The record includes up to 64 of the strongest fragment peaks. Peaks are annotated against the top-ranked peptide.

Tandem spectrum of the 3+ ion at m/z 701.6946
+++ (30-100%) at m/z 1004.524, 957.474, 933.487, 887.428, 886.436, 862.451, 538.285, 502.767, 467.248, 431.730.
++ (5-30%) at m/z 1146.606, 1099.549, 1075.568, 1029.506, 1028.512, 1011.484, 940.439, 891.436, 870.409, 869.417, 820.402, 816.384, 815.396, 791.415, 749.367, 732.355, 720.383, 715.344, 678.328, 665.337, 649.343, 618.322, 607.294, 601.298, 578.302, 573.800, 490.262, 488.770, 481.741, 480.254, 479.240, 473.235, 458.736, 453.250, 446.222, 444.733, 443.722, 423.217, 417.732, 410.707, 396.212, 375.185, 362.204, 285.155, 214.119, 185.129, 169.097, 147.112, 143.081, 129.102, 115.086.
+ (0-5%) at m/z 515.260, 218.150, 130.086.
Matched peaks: y1 +K (147.112), y2 +A (218.150), y4 +GS (362.204), y5 +Q (490.262), y6 +Q (618.322), y7 +N (732.355), y8 +T[Dehydrated] (815.396), y9 +A (886.436), y9++ (443.722), y10 +A (957.474), y10++ (479.240), y11 +A (1028.512), y12 +A (1099.549), b2 +LA (185.129), b5 +QQH (578.302), b6 +A (649.343), b7 +A (720.383), b8 +A (791.415), b8++ (396.212), b9 +A (862.451), b9++ (431.730), b10 +A (933.487), b10++ (467.248), b11 +A (1004.524), b11++ (502.767), b12 +A (1075.568), b12++ (538.285), b13 +A (1146.606), b13++ (573.800), y1-H2O (129.102), y1-NH3 (130.086), y5-NH3 (473.235), y6-NH3 (601.298), y7-NH3 (715.344), y9-NH3 (869.417), y10-NH3 (940.439), y11-NH3 (1011.484), y20-NH3++ (887.428), b9-NH3++ (423.217), b10-NH3++ (458.736), b20-NH3++ (891.436), internal-AA-CO (115.086), internal-AA (143.081), internal-AAA (214.119), internal-AAAA (285.155)
Sequence: LAQQHAAAAAAAAAAT[Dehydrated]NQQGSAK - 85% / another sequence or form - 15%
Modified residues: dehydration on T16
Elemental formula: C87H143N31O30
Precursor mass error: +0.1 ppm
Bonds covered: 18 of 22
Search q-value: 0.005
From protein: F-box-like/WD repeat-containing protein TBL1XR1 (Tbl1xr1, Q8BHJ5)
Protein's organism: Mus musculus
Observed mass: 2102.062 Da

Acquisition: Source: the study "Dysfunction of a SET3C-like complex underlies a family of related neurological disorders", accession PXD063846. Biological source: Mus musculus. Sample details: strain: Flp-In T-REx 293; material: cells; genotype: TBLR1 knockout; treatment: bait: wild-type TBLR1-mCherry. Enzyme used for proteolysis: trypsin. How were the ions fragmented? By HCD.